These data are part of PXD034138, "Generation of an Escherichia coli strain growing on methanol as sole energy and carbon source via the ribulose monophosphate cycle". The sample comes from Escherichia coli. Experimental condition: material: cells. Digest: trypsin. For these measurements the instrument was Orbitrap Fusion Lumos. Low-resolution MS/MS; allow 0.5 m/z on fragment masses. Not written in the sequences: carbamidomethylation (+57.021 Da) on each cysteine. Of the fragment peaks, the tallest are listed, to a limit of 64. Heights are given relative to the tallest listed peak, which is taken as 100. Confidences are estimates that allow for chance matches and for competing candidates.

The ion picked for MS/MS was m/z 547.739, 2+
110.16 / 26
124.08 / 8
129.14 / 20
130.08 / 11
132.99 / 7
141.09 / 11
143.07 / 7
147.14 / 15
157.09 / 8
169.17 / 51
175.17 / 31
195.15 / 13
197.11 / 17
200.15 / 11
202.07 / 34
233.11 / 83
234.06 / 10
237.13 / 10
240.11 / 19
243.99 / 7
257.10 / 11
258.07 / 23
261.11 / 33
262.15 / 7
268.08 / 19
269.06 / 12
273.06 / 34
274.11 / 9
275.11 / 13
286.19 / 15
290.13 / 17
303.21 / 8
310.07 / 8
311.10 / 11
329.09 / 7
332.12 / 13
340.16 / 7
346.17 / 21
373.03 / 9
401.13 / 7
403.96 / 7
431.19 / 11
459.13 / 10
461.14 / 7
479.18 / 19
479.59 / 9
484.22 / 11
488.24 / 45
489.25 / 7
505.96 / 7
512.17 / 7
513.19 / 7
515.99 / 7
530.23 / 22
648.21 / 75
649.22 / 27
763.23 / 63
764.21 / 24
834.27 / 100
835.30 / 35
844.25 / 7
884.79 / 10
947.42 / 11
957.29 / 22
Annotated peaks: y1 +R 175.17 | y2 +Q 303.21 | y4 +GA 431.19 | y5 +G 488.24 | y6 +C 648.21 | y7 +D 763.23 | y8 +A 834.27 | y9 +L 947.42 | b2 +M[+15.9949]L 261.11 | b3 +A 332.12 | y1-H2O 157.09 | y2-NH3 286.19 | a2 233.11 | y5+i 489.25 | y6+i 649.22 | y7+i 764.21 | y8+i 835.30
Leading candidate: M[+15.9949]LADCGGAQR [high, 99%]
PTMs: oxidation on M1
Theoretical neutral mass: 1093.4645 Da
Explained intensity: 48%
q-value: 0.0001
Protein: High-affinity gluconate transporter (gntT, P39835)
Protein's organism: Escherichia coli
Residues whose order the peaks leave open: G7-A8